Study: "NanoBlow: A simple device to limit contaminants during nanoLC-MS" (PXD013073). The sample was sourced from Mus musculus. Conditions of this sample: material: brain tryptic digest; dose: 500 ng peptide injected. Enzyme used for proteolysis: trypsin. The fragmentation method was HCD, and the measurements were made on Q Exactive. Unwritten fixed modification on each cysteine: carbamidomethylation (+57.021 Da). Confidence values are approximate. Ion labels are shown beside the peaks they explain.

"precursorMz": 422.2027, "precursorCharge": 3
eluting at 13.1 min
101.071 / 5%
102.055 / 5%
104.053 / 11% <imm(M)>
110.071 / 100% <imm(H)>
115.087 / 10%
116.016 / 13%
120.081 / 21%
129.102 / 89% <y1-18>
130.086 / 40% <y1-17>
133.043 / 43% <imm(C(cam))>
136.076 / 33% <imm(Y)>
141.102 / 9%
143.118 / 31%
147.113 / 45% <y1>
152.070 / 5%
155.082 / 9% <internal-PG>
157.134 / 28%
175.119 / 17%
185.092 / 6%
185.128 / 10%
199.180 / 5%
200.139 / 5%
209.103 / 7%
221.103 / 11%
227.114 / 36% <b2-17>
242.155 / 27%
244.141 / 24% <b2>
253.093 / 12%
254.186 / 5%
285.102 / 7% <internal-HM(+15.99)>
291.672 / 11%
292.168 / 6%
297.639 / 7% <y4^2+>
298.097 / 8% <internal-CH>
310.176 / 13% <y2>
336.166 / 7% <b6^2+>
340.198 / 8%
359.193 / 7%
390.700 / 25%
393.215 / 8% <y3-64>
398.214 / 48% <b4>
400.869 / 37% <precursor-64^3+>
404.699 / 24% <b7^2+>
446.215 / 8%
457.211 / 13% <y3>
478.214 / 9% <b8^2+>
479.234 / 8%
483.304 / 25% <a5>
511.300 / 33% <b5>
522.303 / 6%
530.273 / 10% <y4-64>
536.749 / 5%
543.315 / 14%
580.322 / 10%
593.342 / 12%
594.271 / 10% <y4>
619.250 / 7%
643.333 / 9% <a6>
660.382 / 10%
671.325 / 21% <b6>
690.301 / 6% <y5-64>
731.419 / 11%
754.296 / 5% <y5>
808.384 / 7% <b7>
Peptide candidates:
1. SRPGLCHM(+15.99)YK [99%]
Formula: C53H85N17O15S2
Mass error: +0.8 ppm
Backbone bonds with an ion: 7 of 9
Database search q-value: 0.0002
Organism: Mus musculus
Precursor neutral mass: 1263.586 Da
Order taken from the database: S1-R2, P3-G4